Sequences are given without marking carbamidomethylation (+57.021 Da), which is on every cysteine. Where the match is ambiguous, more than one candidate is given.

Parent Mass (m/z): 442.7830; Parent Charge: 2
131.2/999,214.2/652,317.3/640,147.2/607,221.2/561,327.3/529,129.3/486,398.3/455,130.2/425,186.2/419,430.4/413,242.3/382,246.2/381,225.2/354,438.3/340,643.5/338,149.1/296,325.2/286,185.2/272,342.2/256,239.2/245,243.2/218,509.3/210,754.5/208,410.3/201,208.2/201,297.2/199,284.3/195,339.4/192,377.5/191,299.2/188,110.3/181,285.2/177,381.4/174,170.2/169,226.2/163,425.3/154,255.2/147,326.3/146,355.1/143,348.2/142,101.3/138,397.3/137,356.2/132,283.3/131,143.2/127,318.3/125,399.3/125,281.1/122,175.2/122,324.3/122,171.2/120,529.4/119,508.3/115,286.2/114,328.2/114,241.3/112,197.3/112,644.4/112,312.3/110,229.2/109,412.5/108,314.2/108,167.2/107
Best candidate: LQNVIAVK
Confidence: 99%
Molecular formula: C40H73N11O11; Mass error: +2.6 ppm; Matched intensity: 31%; Protein match: Cytoskeleton-associated protein CAP5.5, putative (Tb04.1D20.740, Q57XZ9); Position in protein: 55-62; Taxon: Trypanosoma brucei
Peak labels: 147.2 [y1], 246.2 [y2], 317.3 [y3], 430.4 [y4], 529.4 [y5], 643.5 [y6], 242.3 [b2], 356.2 [b3], 229.2 [y2-NH3], 754.5 [y7-NH3], 225.2 [b2-NH3], 438.3 [b4-NH3], 214.2 [a2], 644.4 [y6 M+1]

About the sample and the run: Sample source (organism): Trypanosoma brucei. Sample details: strain: procyclic form 29-13; material: mitochondrial extract; extract: streptavidin pulldown of biotinylated proteins; genotype: RESC8-TurboID, RESC14 RNAi. Protein digestion was performed with trypsin. Acquisition details: instrument Orbitrap Fusion Lumos, fragmentation HCD. Fragments were measured at unit resolution, so match them within 0.5 m/z.